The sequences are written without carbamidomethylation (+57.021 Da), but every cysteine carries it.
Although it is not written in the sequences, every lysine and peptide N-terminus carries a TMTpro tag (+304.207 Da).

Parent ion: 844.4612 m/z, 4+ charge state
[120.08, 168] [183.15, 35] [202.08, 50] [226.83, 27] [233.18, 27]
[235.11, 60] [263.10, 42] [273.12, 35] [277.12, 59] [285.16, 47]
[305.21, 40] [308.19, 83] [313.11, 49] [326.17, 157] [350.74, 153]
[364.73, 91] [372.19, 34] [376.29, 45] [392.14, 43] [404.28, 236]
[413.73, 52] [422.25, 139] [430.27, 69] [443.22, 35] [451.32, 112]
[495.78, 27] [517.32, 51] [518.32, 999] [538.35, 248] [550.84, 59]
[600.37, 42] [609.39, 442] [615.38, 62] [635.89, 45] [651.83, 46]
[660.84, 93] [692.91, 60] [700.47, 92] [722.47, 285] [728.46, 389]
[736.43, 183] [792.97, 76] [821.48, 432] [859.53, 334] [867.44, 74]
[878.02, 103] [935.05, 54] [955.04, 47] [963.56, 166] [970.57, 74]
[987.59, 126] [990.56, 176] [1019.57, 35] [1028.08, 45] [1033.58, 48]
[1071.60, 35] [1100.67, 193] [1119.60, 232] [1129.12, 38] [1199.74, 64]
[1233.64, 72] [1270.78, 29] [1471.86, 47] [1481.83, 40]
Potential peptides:
1) VNPIDFENSEGNLGLSNAVLQHLASK (confident, 99%)
Mods: only the fixed ones | Chemical formula: C136[13C]14H242N36[15N]4O47 | Error: +0.9 ppm | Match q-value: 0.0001 | Measured neutral mass: 3373.816 Da | Stretches of unproven order: D5-F6
Marked peaks: 120.08 -> immonium F, 202.08 -> internal NS, 235.11 -> internal DF-CO, 263.10 -> internal DF, 273.12 -> internal SNA, 277.12 -> internal FE, 285.16 -> internal GNL, 305.21 -> tag ion, 326.17 -> internal PID, 372.19 -> internal GLSN, 376.29 -> a1, 392.14 -> internal DFE, 404.28 -> b1, 430.27 -> y5++, 451.32 -> y1, 518.32 -> b2, 538.35 -> y2, 550.84 -> y7++, 600.37 -> y8++, 609.39 -> y3, 615.38 -> b3, 635.89 -> y9++, 692.91 -> y10++, 700.47 -> a4, 722.47 -> y4, 728.46 -> b4, 736.43 -> y11++, 792.97 -> y12++, 821.48 -> y13++, 859.53 -> y5, 878.02 -> y14++, 935.05 -> y15++, 955.04 -> y16-NH3++, 963.56 -> y16++, 970.57 -> y6-NH3, 987.59 -> y6, 990.56 -> b6, 1019.57 -> y17-NH3++, 1028.08 -> y17++, 1071.60 -> y18++, 1100.67 -> y7, 1119.60 -> b7, 1199.74 -> y8, 1233.64 -> b8, 1270.78 -> y9, 1471.86 -> y11

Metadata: Digestion of the proteins employed trypsin. The experiment used Orbitrap Fusion Lumos as its mass spectrometer.